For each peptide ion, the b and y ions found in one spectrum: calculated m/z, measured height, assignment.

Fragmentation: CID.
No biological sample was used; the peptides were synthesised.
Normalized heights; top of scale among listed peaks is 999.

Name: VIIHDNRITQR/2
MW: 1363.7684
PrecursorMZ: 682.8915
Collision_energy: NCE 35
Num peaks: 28
213.160 63 b2
303.178 42 y2
326.244 24 b3
337.209 3 y5^2+
346.690 3 b6^2+
394.230 299 y6^2+
404.225 86 y3
424.741 8 b7^2+
451.744 91 y7^2+
463.303 120 b4
481.283 69 b8^2+
517.309 178 y4
520.273 120 y8^2+
531.806 17 b9^2+
576.815 220 y9^2+
578.330 786 b5
595.836 76 b10^2+
633.357 73 y10^2+
673.410 490 y5
692.373 16 b6
787.453 999 y6
848.474 117 b7
902.480 105 y7
961.558 86 b8
1039.539 28 y8
1062.605 37 b9
1152.623 9 y9
1190.664 241 b10

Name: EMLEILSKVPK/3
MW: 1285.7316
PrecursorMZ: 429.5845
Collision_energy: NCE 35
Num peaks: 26
122.586 1 y2^2+
147.113 10 y1
172.121 1 y3^2+
236.168 6 y4^2+
244.166 49 y2
261.090 8 b2
279.684 72 y5^2+
336.226 23 y6^2+
343.234 240 y3
374.174 4 b3
392.768 999 y7^2+
457.289 858 y8^2+
471.329 6 y4
503.217 6 b4
513.832 514 y9^2+
558.361 13 y5
579.352 27 y10^2+
616.301 16 b5
671.445 5 y6
729.385 2 b6
784.529 2 y7
816.417 1 b7
913.572 1 y8
944.512 1 b8
1026.656 1 y9
1043.581 1 b9

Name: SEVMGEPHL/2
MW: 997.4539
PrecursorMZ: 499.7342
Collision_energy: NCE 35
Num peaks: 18
217.082 649 b2
248.132 11 y4^2+
269.161 115 y2
316.150 584 b3
342.163 33 y6^2+
366.214 350 y3
391.697 334 y7^2+
434.187 999 b8^2+
447.191 376 b4
456.218 156 y8^2+
504.212 3 b5
552.278 914 y5
633.255 202 b6
683.318 856 y6
730.308 18 b7
782.387 895 y7
867.367 149 b8
911.429 1 y8

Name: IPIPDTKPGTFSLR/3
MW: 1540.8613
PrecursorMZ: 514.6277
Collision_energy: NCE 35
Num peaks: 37
175.119 3 y1
188.121 1 y3^2+
211.144 165 b2
261.655 1 y4^2+
288.203 2 y2
312.179 1 y5^2+
324.228 108 b3
375.235 7 y3
383.229 2 b7^2+
389.216 60 y7^2+
421.281 2 b4
431.755 3 b8^2+
453.264 7 y8^2+
460.266 3 b9^2+
503.788 117 y9^2+
522.303 9 y4
536.308 49 b5
561.301 19 y10^2+
584.324 2 b11^2+
609.828 999 y11^2+
623.351 7 y5
627.840 1 b12^2+
637.356 7 b6
666.370 197 y12^2+
680.373 20 y6
684.382 4 b13^2+
714.896 250 y13^2+
765.451 26 b7
777.425 144 y7
905.520 3 y8
919.525 1 b9
1006.568 7 y9
1020.572 1 b10
1121.595 1 y10
1167.641 1 b11
1218.648 2 y11
1254.673 1 b12

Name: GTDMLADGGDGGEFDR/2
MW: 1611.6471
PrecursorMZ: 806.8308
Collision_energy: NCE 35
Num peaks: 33
274.103 35 b3
290.146 48 y2
405.144 40 b4
437.214 136 y3
455.188 7 y9^2+
512.702 4 y10^2+
518.228 228 b5
548.221 17 y11^2+
566.257 69 y4
589.265 198 b6
604.763 37 y12^2+
623.278 98 y5
670.283 90 y13^2+
680.300 311 y6
704.292 258 b7
727.796 54 y14^2+
761.313 100 b8
778.320 38 y15^2+
795.327 165 y7
818.335 21 b9
852.348 254 y8
909.370 723 y9
933.362 210 b10
990.383 41 b11
1024.397 888 y10
1047.405 39 b12
1095.434 999 y11
1176.447 77 b13
1208.518 236 y12
1323.516 53 b14
1339.558 17 y13
1438.543 55 b15
1454.585 1 y14

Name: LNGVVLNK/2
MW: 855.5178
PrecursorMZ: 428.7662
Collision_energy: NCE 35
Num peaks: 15
147.113 291 y1
228.134 444 b2
237.158 29 y4^2+
261.156 47 y2
285.156 85 b3
315.203 680 y6^2+
374.240 313 y3
384.224 327 b4
473.308 857 y4
483.293 141 b5
572.377 119 y5
596.377 153 b6
629.398 999 y6
710.420 257 b7
743.441 169 y7

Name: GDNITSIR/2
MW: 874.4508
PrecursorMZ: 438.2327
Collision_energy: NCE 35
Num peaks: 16
173.056 19 b2
175.119 64 y1
238.645 1 y4^2+
287.099 68 b3
288.203 52 y2
295.187 2 y5^2+
352.208 124 y6^2+
375.235 224 y3
400.183 440 b4
476.283 999 y4
501.230 102 b5
588.262 24 b6
589.367 97 y5
701.346 25 b7
703.410 54 y6
818.437 1 y7